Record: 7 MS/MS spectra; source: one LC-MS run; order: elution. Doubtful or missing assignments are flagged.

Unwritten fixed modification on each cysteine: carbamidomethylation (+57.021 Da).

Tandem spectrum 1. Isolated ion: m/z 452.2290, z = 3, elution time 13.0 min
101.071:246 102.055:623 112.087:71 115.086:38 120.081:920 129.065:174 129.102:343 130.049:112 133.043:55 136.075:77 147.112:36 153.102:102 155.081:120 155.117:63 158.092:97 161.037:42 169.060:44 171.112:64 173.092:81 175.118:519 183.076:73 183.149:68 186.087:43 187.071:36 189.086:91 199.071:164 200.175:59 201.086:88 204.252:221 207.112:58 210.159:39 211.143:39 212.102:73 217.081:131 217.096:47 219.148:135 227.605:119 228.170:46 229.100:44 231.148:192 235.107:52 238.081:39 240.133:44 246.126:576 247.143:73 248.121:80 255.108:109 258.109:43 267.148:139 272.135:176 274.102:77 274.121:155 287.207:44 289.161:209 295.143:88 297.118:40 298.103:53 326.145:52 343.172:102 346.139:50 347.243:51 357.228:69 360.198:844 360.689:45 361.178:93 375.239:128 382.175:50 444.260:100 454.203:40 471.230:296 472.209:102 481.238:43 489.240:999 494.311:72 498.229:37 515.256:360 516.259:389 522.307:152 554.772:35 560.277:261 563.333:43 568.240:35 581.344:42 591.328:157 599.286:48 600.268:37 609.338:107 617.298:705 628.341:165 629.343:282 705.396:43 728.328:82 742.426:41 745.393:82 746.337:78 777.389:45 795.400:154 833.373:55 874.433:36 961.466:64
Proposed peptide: KVFFSEGAQ[Deamidated]ANR 99%
Peak identities: y4 489.240, Imm-F 120.081, y3 360.198, y6 617.298, Imm-E 102.055, y1 175.118, y4-H2O 471.230, y5 560.277, int GA-CO 101.071, y2 289.161, y2-NH3 272.135, int GA 129.065, int SE-H2O 199.071, b5-H2O 591.328, b7 795.400, b4 522.307, int FF-CO 267.148, int VF-CO 219.148, int SE 217.081, b3 375.239, b5 609.338, y4-NH3 472.209, y3-NH3 343.172, y1-NH3 158.092, b6-NH3^2+ 361.178, int SE-CO 189.086, int AQ[Deamidated] 201.086, int FF 295.143, y7-H2O 728.328, int AQ[Deamidated]-CO 173.092, y7 746.337, int SEG 274.102, int VF 247.143, a4 494.311, Imm-R-NH3 112.087, b3-H2O 357.228, a2 200.175, int FS-CO 207.112, y8 833.373, int FS 235.107, a3 347.243, int FFS 382.175, int FS-H2O 217.096, b2 228.170, b6-H2O^2+ 360.689, b7-H2O 777.389, int EG-H2O 169.060, int AN 186.087, int EGA 258.109, a5 581.344, b2-NH3 211.143, b2-H2O 210.159, y6-NH3 600.268, int EG 187.071

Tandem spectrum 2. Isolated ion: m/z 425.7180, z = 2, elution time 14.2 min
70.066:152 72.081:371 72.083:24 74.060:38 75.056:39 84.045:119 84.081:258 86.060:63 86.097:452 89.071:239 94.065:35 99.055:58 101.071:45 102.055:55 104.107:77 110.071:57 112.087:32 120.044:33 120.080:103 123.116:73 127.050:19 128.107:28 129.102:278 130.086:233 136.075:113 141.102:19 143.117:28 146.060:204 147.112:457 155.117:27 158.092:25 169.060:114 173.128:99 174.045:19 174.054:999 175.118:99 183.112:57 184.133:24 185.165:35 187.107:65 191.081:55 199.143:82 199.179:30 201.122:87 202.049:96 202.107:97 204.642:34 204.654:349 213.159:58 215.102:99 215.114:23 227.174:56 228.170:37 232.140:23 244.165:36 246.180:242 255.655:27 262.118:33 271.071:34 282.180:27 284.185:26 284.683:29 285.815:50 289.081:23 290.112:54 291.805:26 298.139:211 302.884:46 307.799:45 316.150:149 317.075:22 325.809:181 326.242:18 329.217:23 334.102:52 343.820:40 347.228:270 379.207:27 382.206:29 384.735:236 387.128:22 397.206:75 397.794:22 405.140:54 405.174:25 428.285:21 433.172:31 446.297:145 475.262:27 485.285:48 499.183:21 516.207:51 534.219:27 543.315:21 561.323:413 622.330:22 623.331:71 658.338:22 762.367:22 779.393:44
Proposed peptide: AW[Dioxidation]DVTVK 90%
Peak identities: y1 147.112, y5 561.323, Imm-V 72.081, y1-H2O 129.102, y3 347.228, Imm-K-NH3 84.081, y2 246.180, y1-NH3 130.086, int DVT-H2O 298.139, int DVT 316.150, y4 446.297, b2 290.112, b3 405.140, y6 779.393, Imm-T 74.060, y2-H2O 228.170, a2 262.118, int W[Dioxidation]DV 433.172, int W[Dioxidation]DVT 534.219, y3-H2O 329.217, y6-NH3 762.367, b3-H2O 387.128, y5-H2O 543.315, y4-H2O 428.285

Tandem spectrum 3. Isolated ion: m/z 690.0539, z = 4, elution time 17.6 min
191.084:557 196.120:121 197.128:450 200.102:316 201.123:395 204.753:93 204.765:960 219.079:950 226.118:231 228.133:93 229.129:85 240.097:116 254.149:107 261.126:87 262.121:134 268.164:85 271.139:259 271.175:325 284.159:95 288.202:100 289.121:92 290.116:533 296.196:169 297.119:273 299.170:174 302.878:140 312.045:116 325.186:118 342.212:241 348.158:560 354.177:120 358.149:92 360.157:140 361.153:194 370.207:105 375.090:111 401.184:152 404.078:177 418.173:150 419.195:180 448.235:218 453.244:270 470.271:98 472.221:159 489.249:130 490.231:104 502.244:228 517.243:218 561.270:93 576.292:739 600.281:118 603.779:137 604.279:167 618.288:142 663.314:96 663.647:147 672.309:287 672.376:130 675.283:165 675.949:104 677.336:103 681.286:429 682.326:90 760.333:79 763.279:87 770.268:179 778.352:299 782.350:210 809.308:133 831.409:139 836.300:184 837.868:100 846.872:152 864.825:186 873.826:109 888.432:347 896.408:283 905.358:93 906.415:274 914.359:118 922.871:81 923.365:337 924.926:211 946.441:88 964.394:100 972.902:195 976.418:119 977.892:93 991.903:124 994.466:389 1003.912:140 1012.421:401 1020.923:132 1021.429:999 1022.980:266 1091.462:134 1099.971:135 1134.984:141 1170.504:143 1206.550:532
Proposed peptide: not identified

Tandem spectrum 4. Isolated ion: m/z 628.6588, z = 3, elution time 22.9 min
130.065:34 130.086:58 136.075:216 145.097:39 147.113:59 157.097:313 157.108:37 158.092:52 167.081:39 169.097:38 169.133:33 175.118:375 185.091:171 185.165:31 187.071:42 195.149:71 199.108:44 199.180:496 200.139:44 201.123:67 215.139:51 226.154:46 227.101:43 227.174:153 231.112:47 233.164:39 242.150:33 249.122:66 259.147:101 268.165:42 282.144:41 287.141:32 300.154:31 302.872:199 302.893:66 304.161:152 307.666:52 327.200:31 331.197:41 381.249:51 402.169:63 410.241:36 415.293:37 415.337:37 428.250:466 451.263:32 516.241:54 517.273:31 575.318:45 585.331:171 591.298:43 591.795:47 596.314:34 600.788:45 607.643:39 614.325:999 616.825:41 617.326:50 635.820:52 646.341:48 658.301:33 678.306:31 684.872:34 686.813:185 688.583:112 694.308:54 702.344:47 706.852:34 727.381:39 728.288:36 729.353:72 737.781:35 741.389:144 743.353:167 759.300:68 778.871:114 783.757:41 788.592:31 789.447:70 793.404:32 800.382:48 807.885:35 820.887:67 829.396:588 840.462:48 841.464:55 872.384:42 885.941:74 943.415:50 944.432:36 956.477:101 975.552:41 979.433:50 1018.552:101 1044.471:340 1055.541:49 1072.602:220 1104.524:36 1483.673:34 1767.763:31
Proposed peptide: LITAIGDVVNHDPAVGDR and a sodium ion in place of a proton (+21.982 Da), position not fixed by the fragments 90%
Peak identities: y6 614.325, y16^2+ 829.396, a2 199.180, y1 175.118, y13^2+ 686.813, y14^2+ 743.353, b2 227.174, y15^2+ 778.871, b10 1018.552, y17^2+ 885.941, y7 729.353, y16-NH3^2+ 820.887, y6^2+ 307.666, y1-NH3 158.092, b12^2+ 635.820, b4-H2O 381.249, int PAV 268.165, y1-H2O 157.108, y6-H2O 596.314, y12^2+ 658.301, int AIG 242.150, y13-NH3^2+ 678.306, y5 517.273

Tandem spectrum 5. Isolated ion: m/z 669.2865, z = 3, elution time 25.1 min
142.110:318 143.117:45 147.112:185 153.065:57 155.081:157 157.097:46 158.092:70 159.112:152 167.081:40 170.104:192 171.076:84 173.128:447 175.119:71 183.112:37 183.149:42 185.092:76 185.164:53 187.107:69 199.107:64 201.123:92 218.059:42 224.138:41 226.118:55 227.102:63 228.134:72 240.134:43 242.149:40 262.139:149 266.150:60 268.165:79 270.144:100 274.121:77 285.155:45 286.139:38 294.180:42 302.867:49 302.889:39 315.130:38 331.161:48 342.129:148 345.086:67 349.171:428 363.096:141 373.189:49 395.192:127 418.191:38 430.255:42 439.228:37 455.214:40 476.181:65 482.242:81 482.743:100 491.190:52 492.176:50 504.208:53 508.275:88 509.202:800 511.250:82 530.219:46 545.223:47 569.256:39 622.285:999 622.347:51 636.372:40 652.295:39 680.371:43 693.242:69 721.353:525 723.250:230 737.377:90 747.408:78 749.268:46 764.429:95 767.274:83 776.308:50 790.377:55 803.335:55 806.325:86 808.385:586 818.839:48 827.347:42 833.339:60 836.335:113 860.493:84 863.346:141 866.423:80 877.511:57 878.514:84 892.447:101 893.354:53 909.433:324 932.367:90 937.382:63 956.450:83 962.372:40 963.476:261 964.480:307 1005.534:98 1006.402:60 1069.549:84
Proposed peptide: SLPSVETLGCTSVICSDK, carrying an iron(III) ion in place of three protons (+52.911 Da) at an undetermined site 90%
Peak identities: y5 622.285, y4 509.202, y7 808.385, y6 721.353, a2 173.128, y3 349.171, y8 909.433, y1 147.112, int SV-CO 159.112, y2 262.139, int CSD 363.096, b2 201.123, b7 767.274, int IC 274.121, int PS 185.092, int SV 187.107, int CSD-H2O 345.086, int ICSD 476.181, b9 937.382, y7-H2O 790.377, y4-H2O 491.190, y4-NH3 492.176, int VIC 373.189, y3-H2O 331.161, int PS-CO 157.097, b7-H2O 749.268, int GC 218.059, int PS-H2O 167.081, b2-H2O 183.112

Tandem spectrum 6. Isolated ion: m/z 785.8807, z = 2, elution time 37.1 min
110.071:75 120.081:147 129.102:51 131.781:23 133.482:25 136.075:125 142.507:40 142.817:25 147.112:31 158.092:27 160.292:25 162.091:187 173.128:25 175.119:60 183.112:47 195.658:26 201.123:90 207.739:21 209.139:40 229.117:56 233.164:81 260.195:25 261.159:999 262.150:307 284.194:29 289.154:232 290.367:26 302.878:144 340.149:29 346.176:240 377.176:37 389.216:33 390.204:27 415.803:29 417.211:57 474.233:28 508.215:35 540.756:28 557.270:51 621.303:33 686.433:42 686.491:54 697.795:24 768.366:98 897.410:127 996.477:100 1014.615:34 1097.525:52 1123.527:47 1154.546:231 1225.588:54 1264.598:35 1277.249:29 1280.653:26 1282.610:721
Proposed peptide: [Delta:H(2)C(2)]-YVGAGTVEFIMDSR 75%
Peak identities: a2 261.159, y12 1282.610, y2 262.150, b3 346.176, b2 289.154, y10 1154.546, a1 162.091, Imm-F 120.081, y7 897.410, Imm-Y 136.075, y8 996.477, y6 768.366, int TV 201.123, y1 175.119, b4 417.211, int VE 229.117, y11 1225.588, y9 1097.525, b6-H2O 557.270, int TV-H2O 183.112, y3 377.176, y4 508.215, y12-H2O 1264.598, a4 389.216, y5 621.303, b5 474.233, y9-NH3^2+ 540.756, int EFI 390.204, y1-NH3 158.092, int TV-CO 173.128

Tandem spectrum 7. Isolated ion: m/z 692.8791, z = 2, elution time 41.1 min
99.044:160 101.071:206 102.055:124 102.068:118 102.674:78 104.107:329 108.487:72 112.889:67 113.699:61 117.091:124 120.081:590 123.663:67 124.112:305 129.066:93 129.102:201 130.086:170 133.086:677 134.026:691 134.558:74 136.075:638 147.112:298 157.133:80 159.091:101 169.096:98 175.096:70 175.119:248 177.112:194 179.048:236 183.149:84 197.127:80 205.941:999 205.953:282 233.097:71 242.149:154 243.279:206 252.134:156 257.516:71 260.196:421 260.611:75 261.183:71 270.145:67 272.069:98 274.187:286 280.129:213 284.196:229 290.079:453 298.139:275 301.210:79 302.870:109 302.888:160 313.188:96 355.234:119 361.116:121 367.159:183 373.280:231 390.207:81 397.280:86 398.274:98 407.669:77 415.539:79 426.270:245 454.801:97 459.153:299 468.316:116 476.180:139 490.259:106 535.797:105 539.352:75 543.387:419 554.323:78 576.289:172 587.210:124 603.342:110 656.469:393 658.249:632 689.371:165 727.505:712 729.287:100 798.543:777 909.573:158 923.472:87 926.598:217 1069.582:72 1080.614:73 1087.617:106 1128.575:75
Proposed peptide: ESVCQ[Ammonia-loss]AALGLILK 75%
Peak identities: y8 798.543, y7 727.505, b6 658.249, y2 260.196, y5 543.387, y6 656.469, y1 147.112, b3-H2O 298.139, y3 373.280, int LGL 284.196, y1-H2O 129.102, y1-NH3 130.086, y9 909.573, int ALG 242.149, b4 476.180, a1 102.055, b5 587.210, int ALGL 355.234, b7 729.287, int AALG 313.188, int LGLI 397.280

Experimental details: Sample origin: Mus musculus. The sample: treatment: anti-MCCA antibody pull-down. Cleavage enzyme: trypsin. Spectra were acquired by HCD fragmentation; the instrument was Q Exactive.